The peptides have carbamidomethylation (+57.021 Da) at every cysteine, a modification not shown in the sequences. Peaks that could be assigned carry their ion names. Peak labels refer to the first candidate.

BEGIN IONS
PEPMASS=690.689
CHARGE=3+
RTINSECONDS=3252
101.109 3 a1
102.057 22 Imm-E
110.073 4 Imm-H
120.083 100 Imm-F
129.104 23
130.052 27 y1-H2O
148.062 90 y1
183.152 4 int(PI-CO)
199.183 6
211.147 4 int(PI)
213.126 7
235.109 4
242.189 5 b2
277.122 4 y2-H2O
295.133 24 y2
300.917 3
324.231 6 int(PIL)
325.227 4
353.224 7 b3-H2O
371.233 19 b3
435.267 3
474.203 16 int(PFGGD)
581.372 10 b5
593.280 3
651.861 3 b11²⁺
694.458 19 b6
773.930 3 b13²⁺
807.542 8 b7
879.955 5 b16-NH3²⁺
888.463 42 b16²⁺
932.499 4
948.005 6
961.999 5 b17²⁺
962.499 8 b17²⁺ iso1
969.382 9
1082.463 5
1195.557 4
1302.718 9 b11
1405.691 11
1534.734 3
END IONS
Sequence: KIEPILINEDHPFGGDFE (confidence 0.99)
PTMs: none; Formula: C95H140N22O30; Cleavages seen: 9 of 17; Observed mass: 2069.045 Da

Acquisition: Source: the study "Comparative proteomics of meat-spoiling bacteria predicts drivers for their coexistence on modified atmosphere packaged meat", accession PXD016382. Sample details: material: bacterial cells; medium: meat simulation medium; time: exponential growth phase. Proteolytic enzyme: trypsin. The peptide ions were fragmented by HCD; the mass spectrometer was Q Exactive HF-X.